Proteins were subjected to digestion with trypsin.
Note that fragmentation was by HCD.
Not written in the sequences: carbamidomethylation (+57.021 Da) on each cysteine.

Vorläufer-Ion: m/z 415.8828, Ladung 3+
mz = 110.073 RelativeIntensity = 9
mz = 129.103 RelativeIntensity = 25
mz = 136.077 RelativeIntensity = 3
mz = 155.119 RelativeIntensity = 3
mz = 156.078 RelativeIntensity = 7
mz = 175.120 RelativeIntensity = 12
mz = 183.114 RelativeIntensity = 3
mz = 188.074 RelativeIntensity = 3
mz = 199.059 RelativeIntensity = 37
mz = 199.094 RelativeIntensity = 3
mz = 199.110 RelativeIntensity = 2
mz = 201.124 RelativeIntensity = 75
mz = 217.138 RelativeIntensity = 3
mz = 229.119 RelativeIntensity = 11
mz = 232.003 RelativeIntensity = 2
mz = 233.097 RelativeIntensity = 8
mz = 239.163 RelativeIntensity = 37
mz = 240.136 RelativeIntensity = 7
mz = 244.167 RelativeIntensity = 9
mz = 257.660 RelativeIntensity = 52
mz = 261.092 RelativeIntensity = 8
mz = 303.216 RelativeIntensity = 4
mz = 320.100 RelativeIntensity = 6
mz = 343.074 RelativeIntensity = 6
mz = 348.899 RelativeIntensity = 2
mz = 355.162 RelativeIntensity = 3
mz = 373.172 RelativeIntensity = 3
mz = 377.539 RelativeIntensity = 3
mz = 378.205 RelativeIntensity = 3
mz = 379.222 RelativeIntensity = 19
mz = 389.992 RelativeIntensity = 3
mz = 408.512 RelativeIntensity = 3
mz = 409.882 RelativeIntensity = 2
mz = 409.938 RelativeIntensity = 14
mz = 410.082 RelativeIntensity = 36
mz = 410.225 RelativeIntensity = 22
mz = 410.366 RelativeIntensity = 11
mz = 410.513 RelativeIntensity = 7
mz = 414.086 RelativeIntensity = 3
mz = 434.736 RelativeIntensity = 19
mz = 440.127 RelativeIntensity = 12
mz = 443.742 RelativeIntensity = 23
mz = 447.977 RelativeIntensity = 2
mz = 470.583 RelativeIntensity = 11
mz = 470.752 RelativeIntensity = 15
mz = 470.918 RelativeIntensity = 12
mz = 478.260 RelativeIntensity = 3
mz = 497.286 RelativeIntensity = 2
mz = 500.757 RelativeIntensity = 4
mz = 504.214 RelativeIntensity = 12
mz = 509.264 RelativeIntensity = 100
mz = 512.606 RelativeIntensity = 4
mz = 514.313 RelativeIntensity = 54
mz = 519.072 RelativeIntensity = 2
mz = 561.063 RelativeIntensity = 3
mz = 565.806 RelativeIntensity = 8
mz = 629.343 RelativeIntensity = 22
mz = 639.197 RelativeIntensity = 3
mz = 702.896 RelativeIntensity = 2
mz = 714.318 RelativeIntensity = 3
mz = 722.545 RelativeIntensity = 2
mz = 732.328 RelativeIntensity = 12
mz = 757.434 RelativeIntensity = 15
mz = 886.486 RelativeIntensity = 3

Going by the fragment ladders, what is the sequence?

The 3+ precursor ion, m/z 415.8828, has neutral mass 1244.627 Da.

y series from the C-terminal end, starting value H2O + H+ (19.018):
y1 175.120: +156.102 = R
y2 303.216: +128.096 = K
y4 514.313: +211.097 = a gap that may be N + P (this step gives no order)
y5 629.343: +115.030 = D
y6 757.434: +128.091 = K
y7 886.486: +129.052 = E
Interval from the last y ion to the full peptide (MH+): 359.15 = an unassigned stretch

b series | from N-terminus | start H+ (1.007):
b2 229.119: +228.112 = a gap that may be D + L/I, or E + V, or M + P (this step gives no order)
b ion 732.328: +503.209 = an unassigned stretch

From b 229.119, y 886.486 and the neutral mass: 131.04 = M

From these steps alone: [228.112]MEKD[211.097]KR.

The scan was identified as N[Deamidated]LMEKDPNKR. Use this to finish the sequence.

N[Deamidated]L weighs 228.111, for the gap of 228.112.
PN weighs 211.096, for the gap of 211.097.
The whole peptide comes to 1244.618 Da, against 1244.627 measured.

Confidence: 99%
Ions assigned: y1 175.12 | a2 201.12 | b2 229.12 | ME-CO internal 233.10 | y4++ 257.66 | ME internal 261.09 | y2 303.22 | EKD-H2O internal 355.16 | EKD internal 373.17 | y9+++ 377.54 | y6++ 379.22 | p-H2O+++ 409.88 | y7-H2O++ 434.74 | y7++ 443.74 | y4-NH3 497.29 | MEKD internal 504.21 | y8++ 509.26 | y4 514.31 | y9++ 565.81 | y5 629.34 | b6-H2O 714.32 | b6 732.33 | y6 757.43 | y7 886.49